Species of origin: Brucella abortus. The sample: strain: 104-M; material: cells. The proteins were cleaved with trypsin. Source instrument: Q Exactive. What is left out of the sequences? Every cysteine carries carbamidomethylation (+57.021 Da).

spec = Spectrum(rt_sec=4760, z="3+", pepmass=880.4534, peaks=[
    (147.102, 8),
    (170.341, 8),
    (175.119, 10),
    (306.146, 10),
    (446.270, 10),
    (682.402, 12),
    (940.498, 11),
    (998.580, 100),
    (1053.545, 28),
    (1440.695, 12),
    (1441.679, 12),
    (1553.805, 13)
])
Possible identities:
#1 ATASGMAAVAAAILCQVQAGDHVISAR (confidence 90%)
Chemical formula: C110H187N35O36S2; Precursor error: +2.4 ppm; Explained intensity: 41%; Cleavages seen: 7 of 26; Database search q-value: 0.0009; Protein's organism: Brucella abortus; Observed mass: 2638.338 Da; Order not fixed by the main ion series: A1-V9, A10-I13, C15-V17, Q18-D21, H22-V23, I24-A26
Identified fragments: 175.119 = y1; 446.270 = y4; 682.402 = y6; 1053.545 = y10; 1440.695 = y13; 1553.805 = y14; 940.498 = y18(2+)